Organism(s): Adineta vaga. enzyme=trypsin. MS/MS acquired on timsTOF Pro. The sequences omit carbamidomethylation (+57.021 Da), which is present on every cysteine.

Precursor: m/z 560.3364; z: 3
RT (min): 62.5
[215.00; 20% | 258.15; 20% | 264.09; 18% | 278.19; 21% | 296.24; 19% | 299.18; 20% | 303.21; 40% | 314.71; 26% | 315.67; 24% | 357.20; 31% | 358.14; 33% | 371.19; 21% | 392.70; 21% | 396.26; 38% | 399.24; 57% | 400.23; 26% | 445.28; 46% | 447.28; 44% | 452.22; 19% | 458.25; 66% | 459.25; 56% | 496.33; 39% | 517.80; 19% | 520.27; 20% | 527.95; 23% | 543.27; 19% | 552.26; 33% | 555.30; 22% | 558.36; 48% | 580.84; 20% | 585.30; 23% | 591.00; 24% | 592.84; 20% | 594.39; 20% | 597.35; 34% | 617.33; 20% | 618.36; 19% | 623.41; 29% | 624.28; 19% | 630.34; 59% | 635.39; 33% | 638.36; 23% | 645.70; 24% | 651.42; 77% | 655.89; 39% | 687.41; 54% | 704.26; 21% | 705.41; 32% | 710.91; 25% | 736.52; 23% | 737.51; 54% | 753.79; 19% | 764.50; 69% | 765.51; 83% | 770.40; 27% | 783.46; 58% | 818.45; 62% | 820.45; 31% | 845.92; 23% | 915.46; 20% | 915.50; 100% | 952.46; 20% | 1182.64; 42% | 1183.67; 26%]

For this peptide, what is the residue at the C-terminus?
Lysine, K.

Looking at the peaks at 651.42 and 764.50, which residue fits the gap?
Between the peaks lies a gap of 113.08, matching leucine or isoleucine (L/I), for which the residue mass is 113.08.

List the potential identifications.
{"IGVVKPGIPMEIALNK": 0.99}

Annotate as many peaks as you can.
358.14,internal-PME
396.26,internal-KPGI
445.28,y4
458.25,y8 2+
558.36,y5
594.39,b6
651.42,b7
655.89,y12 2+
687.41,y6
705.41,y13 2+
764.50,b8
783.46,y15 2+
818.45,y7
915.50,y8
1182.64,y11

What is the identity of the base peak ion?
That's y8 at m/z 915.50, in other words the last 8 residues (PMEIALNK), charge 1+.

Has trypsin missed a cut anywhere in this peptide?
No.